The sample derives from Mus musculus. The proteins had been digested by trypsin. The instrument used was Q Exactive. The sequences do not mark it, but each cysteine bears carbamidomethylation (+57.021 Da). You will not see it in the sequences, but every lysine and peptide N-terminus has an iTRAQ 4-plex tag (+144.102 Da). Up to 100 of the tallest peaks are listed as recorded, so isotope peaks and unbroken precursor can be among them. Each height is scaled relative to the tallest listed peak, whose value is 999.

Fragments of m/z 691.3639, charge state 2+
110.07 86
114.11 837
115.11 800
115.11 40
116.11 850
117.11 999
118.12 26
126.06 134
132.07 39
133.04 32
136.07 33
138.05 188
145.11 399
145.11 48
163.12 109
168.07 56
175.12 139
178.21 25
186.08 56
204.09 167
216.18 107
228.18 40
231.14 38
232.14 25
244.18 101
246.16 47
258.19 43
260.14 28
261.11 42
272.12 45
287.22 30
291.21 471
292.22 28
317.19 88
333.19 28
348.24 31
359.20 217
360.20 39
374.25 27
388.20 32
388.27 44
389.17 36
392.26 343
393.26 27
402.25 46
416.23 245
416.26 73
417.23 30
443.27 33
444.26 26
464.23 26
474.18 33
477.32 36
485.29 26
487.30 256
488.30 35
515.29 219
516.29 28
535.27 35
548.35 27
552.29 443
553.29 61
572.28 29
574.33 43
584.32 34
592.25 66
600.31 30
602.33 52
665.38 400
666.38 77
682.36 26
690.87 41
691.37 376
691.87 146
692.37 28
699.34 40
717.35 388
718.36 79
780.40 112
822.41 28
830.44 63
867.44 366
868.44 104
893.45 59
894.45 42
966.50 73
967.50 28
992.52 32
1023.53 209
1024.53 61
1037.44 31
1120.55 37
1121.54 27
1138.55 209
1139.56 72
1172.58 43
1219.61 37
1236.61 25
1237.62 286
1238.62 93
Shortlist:
#1 VDGVSDICTK: 0.99
Modified residues: only the fixed ones | Theoretical neutral mass: 1380.7163 Da | Error: -2.2 ppm | Share of listed intensity explained: 77% | Cleavages seen: 9 of 9 | From protein: BOS complex subunit NOMO1 (Nomo1, Q6GQT9) | Taxon: Mus musculus | Neutral mass: 1380.713 Da | Residues whose order the peaks leave open: none
Marked peaks: 291.21: y(1), 392.26: y(2), 552.29: y(3), 665.38: y(4), 780.40: y(5), 867.44: y(6), 966.50: y(7), 1023.53: y(8), 1138.55: y(9), 244.18: b(1), 359.20: b(2), 416.23: b(3), 515.29: b(4), 602.33: b(5), 717.35: b(6), 830.44: b(7), 374.25: y(2)-H2O, 535.27: y(3)-NH3, 584.32: b(5)-H2O, 699.34: b(6)-H2O, 216.18: a(1), 487.30: a(4), 574.33: a(5), 682.36: parent-H2O++, 691.37: parent++, 272.12: int(DGV), 133.04: C(cam) immonium, 145.11: whole tag, 114.11: tag reporter, 115.11: tag reporter, 115.11: tag reporter, 116.11: tag reporter, 117.11: tag reporter, 118.12: tag reporter 13C, 292.22: y(1) 13C, 393.26: y(2) 13C, 417.23: b(3) 13C, 488.30: a(4) 13C, 516.29: b(4) 13C, 553.29: y(3) 13C, 666.38: y(4) 13C, 691.87: parent++ 13C, 692.37: parent++ 13C2, 718.36: b(6) 13C, 868.44: y(6) 13C, 967.50: y(7) 13C, 1024.53: y(8) 13C, 1139.56: y(9) 13C